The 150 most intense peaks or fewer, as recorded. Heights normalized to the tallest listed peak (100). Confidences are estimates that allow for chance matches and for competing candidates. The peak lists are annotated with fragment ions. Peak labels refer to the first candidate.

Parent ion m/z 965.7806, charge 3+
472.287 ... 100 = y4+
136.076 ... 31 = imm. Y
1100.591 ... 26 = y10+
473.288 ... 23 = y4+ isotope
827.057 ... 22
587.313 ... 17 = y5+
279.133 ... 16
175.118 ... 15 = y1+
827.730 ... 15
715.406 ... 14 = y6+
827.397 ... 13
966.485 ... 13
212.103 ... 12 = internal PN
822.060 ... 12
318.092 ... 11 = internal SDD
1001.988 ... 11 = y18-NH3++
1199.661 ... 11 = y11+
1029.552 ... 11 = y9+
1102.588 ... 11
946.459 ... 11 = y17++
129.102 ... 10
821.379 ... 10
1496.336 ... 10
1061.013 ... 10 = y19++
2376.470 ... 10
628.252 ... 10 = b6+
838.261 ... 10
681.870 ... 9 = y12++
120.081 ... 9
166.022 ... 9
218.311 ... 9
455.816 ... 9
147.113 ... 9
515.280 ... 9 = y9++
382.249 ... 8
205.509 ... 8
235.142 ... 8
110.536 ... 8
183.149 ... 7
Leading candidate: VSDDPNM[Oxidation]TQDDIADYVASNIKDPISR
Probability correct: 90%
Alternatives: none
Formula: C120H191N33O48S; Backbone bonds with an ion: 11 of 25; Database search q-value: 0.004; Precursor neutral mass: 2894.320 Da

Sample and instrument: Cleaved with trypsin. MS/MS on Q Exactive, fragmentation by HCD.